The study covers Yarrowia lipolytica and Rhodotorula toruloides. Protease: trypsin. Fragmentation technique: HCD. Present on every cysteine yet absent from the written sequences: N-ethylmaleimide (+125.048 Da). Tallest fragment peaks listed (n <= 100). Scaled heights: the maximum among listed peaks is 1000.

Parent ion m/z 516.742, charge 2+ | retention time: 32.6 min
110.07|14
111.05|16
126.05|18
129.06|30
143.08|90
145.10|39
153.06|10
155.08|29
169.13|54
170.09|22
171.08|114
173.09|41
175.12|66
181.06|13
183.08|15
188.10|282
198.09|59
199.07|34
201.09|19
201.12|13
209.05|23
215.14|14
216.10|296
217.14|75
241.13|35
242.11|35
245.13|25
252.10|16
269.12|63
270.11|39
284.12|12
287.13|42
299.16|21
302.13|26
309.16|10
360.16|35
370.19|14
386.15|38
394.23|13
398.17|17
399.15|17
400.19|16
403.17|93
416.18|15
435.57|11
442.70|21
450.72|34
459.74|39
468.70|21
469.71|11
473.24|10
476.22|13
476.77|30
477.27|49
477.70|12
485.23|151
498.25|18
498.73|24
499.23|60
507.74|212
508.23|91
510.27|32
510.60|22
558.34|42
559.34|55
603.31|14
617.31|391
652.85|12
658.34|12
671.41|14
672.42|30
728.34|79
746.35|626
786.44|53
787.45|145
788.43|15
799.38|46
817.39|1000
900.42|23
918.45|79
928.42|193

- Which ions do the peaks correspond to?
  175.12 y_1+ +R; 403.17 y_2+ +C; 617.31 y_4+ +TI; 309.16 y_4++; 746.35 y_5+ +E; 817.39 y_6+ +A; 216.10 b_2+ +NT; 287.13 b_3+ +A; 416.18 b_4+ +E; 386.15 y_2-NH3+; 498.25 y_3-H2O+; 499.23 y_3-NH3+; 728.34 y_5-H2O+; 799.38 y_6-H2O+; 400.19 y_6-H2O++; 900.42 y_7-H2O+; 450.72 y_7-H2O++; 198.09 b_2-H2O+; 199.07 b_2-NH3+; 269.12 b_3-H2O+; 270.11 b_3-NH3+; 398.17 b_4-H2O+; 399.15 b_4-NH3+; 188.10 a_2+; 507.74 precursor-H2O++; 508.23 precursor-NH3++; 145.10 TA-CO internal; 155.08 TA-H2O internal; 173.09 TA internal; 183.08 AE-H2O internal; 201.09 AE internal; 215.14 TI internal; 284.12 TAE-H2O internal; 302.13 TAE internal

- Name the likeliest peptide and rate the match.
  NTAETICR [99%]

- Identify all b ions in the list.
  b2, b3 and b4.

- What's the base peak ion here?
  The peak at m/z 817.39 is the ion y_6+, which here means the last 6 residues (AETICR), charge 1+.

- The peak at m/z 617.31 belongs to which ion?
  At m/z 617.31: y_4+, corresponding to the last 4 residues (TICR), charge 1+.